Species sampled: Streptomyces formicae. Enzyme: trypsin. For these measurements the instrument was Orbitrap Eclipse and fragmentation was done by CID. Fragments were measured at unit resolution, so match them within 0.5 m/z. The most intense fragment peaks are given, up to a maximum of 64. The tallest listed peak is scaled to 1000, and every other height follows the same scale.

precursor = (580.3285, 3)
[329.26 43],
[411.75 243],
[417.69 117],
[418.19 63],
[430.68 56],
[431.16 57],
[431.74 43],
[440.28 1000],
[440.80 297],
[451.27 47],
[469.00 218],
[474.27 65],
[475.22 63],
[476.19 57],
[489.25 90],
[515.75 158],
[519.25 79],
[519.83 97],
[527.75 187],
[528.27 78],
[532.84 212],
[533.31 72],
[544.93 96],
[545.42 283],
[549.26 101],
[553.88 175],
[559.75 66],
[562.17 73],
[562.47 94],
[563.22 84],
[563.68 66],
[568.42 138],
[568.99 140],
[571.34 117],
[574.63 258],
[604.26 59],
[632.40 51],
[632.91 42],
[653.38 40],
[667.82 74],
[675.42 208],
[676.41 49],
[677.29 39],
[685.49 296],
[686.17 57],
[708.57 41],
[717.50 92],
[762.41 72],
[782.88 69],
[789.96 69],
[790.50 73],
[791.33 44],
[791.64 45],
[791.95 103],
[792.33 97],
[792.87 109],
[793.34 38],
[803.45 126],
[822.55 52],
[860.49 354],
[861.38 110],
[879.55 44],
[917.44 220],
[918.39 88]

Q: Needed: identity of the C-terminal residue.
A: Arginine, written R.

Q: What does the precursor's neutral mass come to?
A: 1737.964 Da, the result of (m/z minus 1.00728) times 3.

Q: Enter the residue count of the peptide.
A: Its length is 13 residues.

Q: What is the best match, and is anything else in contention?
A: (tmtpro)-IGPIHNQAQAVMR
Certainty: firm

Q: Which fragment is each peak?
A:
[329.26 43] n/a,
[411.75 243] b5^2,
[417.69 117] n/a,
[418.19 63] b1,
[430.68 56] n/a,
[431.16 57] n/a,
[431.74 43] n/a,
[440.28 1000] n/a,
[440.80 297] n/a,
[451.27 47] n/a,
[469.00 218] b6^2,
[474.27 65] n/a,
[475.22 63] n/a,
[476.19 57] n/a,
[489.25 90] n/a,
[515.75 158] n/a,
[519.25 79] n/a,
[519.83 97] n/a,
[527.75 187] y9^2,
[528.27 78] n/a,
[532.84 212] b7^2,
[533.31 72] n/a,
[544.93 96] n/a,
[545.42 283] n/a,
[549.26 101] n/a,
[553.88 175] n/a,
[559.75 66] n/a,
[562.17 73] n/a,
[562.47 94] n/a,
[563.22 84] n/a,
[563.68 66] n/a,
[568.42 138] b8^2,
[568.99 140] n/a,
[571.34 117] n/a,
[574.63 258] parent-18^3,
[604.26 59] y5,
[632.40 51] b9^2,
[632.91 42] n/a,
[653.38 40] n/a,
[667.82 74] n/a,
[675.42 208] y6,
[676.41 49] y6+i,
[677.29 39] n/a,
[685.49 296] b4,
[686.17 57] n/a,
[708.57 41] n/a,
[717.50 92] b11^2,
[762.41 72] n/a,
[782.88 69] n/a,
[789.96 69] n/a,
[790.50 73] n/a,
[791.33 44] n/a,
[791.64 45] n/a,
[791.95 103] n/a,
[792.33 97] n/a,
[792.87 109] n/a,
[793.34 38] n/a,
[803.45 126] y7,
[822.55 52] b5,
[860.49 354] n/a,
[861.38 110] n/a,
[879.55 44] n/a,
[917.44 220] y8,
[918.39 88] y8+i

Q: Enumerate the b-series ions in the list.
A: b1, b4, b5, b6, b7, b8, b9 and b11.

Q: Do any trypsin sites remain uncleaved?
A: It has none.